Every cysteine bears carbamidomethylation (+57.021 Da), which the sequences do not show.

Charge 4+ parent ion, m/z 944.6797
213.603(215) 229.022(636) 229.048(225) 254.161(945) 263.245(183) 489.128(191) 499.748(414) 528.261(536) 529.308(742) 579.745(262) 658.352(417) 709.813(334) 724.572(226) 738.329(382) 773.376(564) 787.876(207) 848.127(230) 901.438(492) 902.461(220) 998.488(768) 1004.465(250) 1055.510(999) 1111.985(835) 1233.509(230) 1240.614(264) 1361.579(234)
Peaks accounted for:
y11+ 1055.510
b2+ 254.161
b23++ 1111.985
y10+ 998.488
y5+ 529.308
y7+ 773.376
y11++ 528.261
y9+ 901.438
y6+ 658.352
y10++ 499.748
b14++ 738.329
b13++ 709.813
b11-H2O++ 579.745
Call: RPHPEDGDGQSLEGVSSSGDSAGLEAGQGPGADEPGLSR (90%)
Chemical formula: C152H239N49O64; Matched intensity: 70%; Backbone bonds with an ion: 10 of 38; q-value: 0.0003; Taxon: Homo sapiens; Residues whose order the peaks leave open: R1-P2, H3-E13, V15-G23, L24-Q28, G31-A32, P35-R39

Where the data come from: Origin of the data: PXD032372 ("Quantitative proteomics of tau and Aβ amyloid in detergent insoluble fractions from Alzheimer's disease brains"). The sample was prepared from Homo sapiens. Recorded for this sample: material: frontal cortex; clinical group: Alzheimer's disease. Proteolytic enzyme: trypsin. MS2 spectra: HCD, acquired on Orbitrap Eclipse.